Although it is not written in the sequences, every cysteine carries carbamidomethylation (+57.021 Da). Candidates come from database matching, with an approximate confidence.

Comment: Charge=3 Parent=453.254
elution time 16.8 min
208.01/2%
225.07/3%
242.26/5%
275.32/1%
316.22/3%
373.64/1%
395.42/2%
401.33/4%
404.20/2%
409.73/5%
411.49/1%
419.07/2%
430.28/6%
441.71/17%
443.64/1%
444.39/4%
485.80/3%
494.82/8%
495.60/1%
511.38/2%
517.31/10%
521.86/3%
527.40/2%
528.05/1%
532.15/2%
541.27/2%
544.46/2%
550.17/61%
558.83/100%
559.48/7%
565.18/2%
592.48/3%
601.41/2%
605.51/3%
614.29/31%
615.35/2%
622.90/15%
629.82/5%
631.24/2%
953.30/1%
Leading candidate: LQQEIDRVTQK [almost certain, 99%]
PTMs: none | Chemical formula: C57H100N18O20 | Calculated monoisotopic mass: 1356.7361 Da | Matched intensity: 62% | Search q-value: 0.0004 | Protein: Valine--tRNA ligase (valS, A0ABY6HJ59) | Location: 831-841
Annotation: y(5)++ 316.22; y(7)++ 430.28; y(8)++ 494.82; y(9)++ 558.83; y(10)++ 622.90; b(2) 242.26; y(8)-H2O++ 485.80; b(2)-NH3 225.07; y(9)-H2O++ or y(9)-NH3++ 550.17

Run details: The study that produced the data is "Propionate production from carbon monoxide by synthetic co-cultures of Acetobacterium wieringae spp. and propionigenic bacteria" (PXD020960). Species listed for the study: Acetobacterium wieringae and Anaerotignum neopropionicum DSM 3847. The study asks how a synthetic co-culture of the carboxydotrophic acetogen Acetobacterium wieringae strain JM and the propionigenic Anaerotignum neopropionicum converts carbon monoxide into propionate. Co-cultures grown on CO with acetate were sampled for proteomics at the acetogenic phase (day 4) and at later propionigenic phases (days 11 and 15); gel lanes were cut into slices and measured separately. Recorded for this sample: strain: Acetobacterium wieringae strain JM + Anaerotignum neopropionicum DSM 3847; material: cell pellet; treatment: carbon monoxide with 20 mM acetate; medium: basal medium with 1 mM formate, 0.1 g/L yeast extract, 20 mM acetate, CO/N2/CO2 (50:30:20) headspace; time: day 15; extract: SDS lysate, in-gel trypsin digest; fraction: gel slice 1. Proteins were proteolysed with trypsin. Acquisition details: instrument LTQ Orbitrap, fragmentation CID. Fragment tolerance: 0.5 m/z.